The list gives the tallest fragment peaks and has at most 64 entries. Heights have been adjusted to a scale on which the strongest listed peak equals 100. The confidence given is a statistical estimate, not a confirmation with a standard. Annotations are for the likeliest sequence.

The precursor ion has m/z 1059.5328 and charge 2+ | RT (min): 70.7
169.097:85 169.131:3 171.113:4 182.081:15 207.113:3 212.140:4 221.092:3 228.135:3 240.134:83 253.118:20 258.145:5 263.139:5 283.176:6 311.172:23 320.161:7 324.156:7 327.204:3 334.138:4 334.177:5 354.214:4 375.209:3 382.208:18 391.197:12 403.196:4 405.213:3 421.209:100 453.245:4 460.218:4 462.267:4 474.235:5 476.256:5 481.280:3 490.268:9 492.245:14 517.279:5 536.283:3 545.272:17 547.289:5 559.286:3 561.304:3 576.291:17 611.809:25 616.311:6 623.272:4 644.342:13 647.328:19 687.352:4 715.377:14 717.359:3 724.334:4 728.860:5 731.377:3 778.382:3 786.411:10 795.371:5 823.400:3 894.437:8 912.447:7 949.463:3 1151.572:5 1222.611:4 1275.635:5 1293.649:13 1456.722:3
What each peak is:
- 182.081: y1
- 221.092: b2
- 228.135: internal GVA
- 240.134: internal APA
- 253.118: y2
- 258.145: internal AVS
- 311.172: internal APAA
- 320.161: b3
- 324.156: y3
- 327.204: internal GVAV
- 334.177: internal AYV
- 382.208: internal PAAAA
- 391.197: b4
- 403.196: y4-H2O
- 405.213: internal AAYV
- 421.209: y4
- 490.268: b5
- 492.245: y5
- 545.272: internal PAAAAY
- 559.286: b6-H2O
- 823.400: b8-H2O
- 894.437: b9-H2O
- 912.447: b9
- 1151.572: b12
- 1222.611: b13
- 1275.635: b14-H2O
- 1293.649: b14
- 1456.722: b15
Putative peptide: YGVAVSYTAPAAAAYVAAPAAY
Match confidence: 0.99
Chemical formula: C100H144N22O29
Matched intensity: 57%
Bonds covered: 14 of 21
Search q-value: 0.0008
Species: Hermetia illucens
Neutral mass: 2117.051 Da
Stretches of unproven order: Y1-G2, S6-A9, P10-A12, V16-A17

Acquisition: Sample species: Hermetia illucens. Sample conditions: material: whole larvae; time: fifth-instar larvae, 24 h after challenge; treatment: untreated control; extract: 8 M urea lysate, ultrafiltration filtrate (peptides). Proteolytic digestion was not part of the sample preparation. Tandem mass spectra were obtained on Q Exactive HF-X by means of HCD fragmentation.